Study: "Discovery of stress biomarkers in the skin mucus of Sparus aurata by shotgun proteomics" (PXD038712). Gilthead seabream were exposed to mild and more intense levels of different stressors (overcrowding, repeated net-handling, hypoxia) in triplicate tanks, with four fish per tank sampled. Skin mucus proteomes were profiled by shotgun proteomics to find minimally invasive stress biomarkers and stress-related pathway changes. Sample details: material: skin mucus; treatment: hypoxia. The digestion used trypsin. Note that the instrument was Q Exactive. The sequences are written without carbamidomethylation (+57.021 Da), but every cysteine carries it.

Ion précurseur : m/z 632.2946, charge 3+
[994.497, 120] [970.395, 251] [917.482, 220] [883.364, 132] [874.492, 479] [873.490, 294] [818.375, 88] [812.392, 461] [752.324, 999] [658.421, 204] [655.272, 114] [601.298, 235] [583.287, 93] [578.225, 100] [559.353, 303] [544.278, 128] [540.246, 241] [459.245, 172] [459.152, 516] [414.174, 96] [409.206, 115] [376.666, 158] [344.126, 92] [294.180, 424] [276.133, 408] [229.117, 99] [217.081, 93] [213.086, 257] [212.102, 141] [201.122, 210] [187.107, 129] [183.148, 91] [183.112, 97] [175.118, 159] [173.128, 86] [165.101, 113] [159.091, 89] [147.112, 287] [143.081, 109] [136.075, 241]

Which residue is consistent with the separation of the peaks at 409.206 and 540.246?
Gap 131.040: methionine (M), residue mass 131.040.

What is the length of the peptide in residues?
It contains 17 residues.

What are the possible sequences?
MPTITGPNISMPDMDFK
Match confidence: 99%

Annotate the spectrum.
752.324,y6+
459.152,int. PDMD
812.392,b8+
294.180,y2+
147.112,y1+
213.086,int. PD
970.395,y8+
540.246,y4+
601.298,b6+
201.122,int. IS
376.666,y6++
212.102,int. PN
883.364,y7+
544.278,b5+
994.497,b10-H2O+
409.206,y3+
655.272,y5+
183.112,int. IS-H2O
583.287,b6-H2O+
344.126,int. MPD
173.128,int. IS-CO

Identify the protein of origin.
AHNAK nucleoprotein (AHNAK, A0A671VWS5), residues 2040 to 2056.

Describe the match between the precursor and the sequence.
Against the calculated m/z of 632.2964, the error is -2.9 ppm.

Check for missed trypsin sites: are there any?
It has none.

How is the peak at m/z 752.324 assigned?
m/z 752.324 is due to y6+, that is, the last 6 residues (PDMDFK), charge 1+.